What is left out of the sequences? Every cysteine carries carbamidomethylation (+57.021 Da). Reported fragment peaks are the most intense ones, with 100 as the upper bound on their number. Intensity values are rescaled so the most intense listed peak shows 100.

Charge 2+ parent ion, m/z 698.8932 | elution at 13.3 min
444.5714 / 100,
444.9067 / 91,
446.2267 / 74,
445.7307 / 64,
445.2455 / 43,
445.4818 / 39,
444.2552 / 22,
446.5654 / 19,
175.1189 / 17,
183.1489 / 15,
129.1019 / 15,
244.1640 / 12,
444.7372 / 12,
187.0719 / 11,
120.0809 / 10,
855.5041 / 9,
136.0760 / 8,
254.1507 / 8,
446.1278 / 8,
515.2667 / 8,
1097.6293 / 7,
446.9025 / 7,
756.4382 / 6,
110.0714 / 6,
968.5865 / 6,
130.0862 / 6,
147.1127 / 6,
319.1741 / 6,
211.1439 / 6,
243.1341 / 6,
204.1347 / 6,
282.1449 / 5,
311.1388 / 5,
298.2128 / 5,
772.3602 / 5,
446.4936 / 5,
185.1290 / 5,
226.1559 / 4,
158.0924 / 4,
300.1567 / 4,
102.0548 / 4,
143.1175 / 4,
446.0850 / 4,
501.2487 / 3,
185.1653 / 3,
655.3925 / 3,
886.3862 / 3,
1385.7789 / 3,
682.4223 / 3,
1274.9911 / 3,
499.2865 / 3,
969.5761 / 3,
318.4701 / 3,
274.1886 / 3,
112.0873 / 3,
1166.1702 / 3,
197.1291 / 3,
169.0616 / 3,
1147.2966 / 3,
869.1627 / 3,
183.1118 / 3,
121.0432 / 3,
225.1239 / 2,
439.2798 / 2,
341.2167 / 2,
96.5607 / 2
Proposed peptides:
  EGIEIVTRPGTPK (fairly confident)
Mods: none
Elemental formula: C61H105N17O20
Intensity explained: 14%
Cleavages seen: 9 of 12
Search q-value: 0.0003
Precursor neutral mass: 1395.772 Da
Peak annotations:
- a1, 102.0548
- R-NH3 immonium, 112.0873
- y1-H2O, 129.1019
- y1-NH3, 130.0862
- y1, 147.1127
- b2-H2O, 169.0616
- b2, 187.0719
- y2-H2O, 226.1559
- y2, 244.1640
- b3-H2O, 282.1449
- b3, 300.1567
- y5, 499.2865
- y6, 655.3925
- y7, 756.4382
- y8, 855.5041
- y9, 968.5865
- y10, 1097.6293

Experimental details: Proteins were digested with trypsin. Acquisition details: instrument Q Exactive, fragmentation HCD.